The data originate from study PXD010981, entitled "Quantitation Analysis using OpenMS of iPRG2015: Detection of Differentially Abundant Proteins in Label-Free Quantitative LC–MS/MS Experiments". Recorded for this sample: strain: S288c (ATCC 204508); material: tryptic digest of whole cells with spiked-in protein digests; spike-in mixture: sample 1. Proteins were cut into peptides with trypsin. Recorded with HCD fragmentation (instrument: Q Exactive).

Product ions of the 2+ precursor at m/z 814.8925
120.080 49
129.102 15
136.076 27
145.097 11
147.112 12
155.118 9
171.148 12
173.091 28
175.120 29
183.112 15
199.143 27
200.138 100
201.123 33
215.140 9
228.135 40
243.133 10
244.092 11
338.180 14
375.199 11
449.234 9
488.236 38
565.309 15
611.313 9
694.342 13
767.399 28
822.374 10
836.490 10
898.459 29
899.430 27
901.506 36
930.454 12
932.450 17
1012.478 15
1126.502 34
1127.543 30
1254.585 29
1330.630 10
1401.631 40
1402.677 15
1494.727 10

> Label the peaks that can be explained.
F immonium 120.080, Y immonium 136.076, y1 175.120, a2 200.138, b2 228.135, int(EN) 244.092, y2 338.180, b3 375.199, y4 565.309, y5 694.342, y7 898.459, y8 1012.478, y10 1254.585, y11 1401.631

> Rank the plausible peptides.
NIFQNNGFENIYR
How sure: high, 99%
Other contenders: nothing close

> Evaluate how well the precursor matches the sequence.
The m/z calculates to 814.8944, so the error is -2.4 ppm.